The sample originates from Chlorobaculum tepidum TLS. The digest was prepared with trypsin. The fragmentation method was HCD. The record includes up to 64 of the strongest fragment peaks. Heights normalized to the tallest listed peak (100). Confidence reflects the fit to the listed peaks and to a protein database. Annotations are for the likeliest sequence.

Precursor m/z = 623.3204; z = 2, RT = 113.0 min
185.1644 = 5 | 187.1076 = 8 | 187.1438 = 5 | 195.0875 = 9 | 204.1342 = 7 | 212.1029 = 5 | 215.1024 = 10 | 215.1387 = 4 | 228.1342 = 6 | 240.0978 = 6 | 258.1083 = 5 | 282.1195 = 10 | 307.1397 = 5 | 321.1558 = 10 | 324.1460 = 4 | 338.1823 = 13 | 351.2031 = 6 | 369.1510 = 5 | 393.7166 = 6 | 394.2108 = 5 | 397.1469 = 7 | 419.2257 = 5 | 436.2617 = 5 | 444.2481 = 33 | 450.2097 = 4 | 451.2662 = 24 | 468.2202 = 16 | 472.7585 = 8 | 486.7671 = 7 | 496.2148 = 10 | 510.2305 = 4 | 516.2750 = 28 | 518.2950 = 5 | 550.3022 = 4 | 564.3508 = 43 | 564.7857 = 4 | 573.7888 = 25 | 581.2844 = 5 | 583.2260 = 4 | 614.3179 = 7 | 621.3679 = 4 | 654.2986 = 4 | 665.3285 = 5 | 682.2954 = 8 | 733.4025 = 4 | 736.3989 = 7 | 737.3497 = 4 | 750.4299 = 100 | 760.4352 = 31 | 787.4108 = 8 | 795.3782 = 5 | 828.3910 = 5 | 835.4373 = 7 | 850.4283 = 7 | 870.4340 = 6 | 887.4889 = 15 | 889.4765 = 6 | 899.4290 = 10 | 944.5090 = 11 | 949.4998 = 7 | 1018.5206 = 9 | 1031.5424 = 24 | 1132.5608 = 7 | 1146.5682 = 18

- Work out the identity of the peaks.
  750.4299 y5, 564.3508 y4, 444.2481 y6++, 516.2750 y8++, 573.7888 y9++, 451.2662 y3, 1031.5424 y8, 1146.5682 y9, 468.2202 a5, 887.4889 y6, 338.1823 y2, 944.5090 y7, 496.2148 b5, 215.1024 b2, 282.1195 int SGH, 321.1558 y2-NH3, 195.0875 int GH, 187.1076 a2, 472.7585 y7++, 682.2954 b6, 614.3179 p-H2O++, 397.1469 int DSGH, 795.3782 b7, 654.2986 a6, 564.7857 y9-H2O++, 324.1460 int HW, 733.4025 y5-NH3

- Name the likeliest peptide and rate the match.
  VDSGHWLLYR
Posterior probability: 0.99

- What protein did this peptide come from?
  Pyruvate flavodoxin/ferrodoxin oxidoreductase (nifJ, Q8KC02), residues 1101 to 1110.

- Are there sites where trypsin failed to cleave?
  It has none.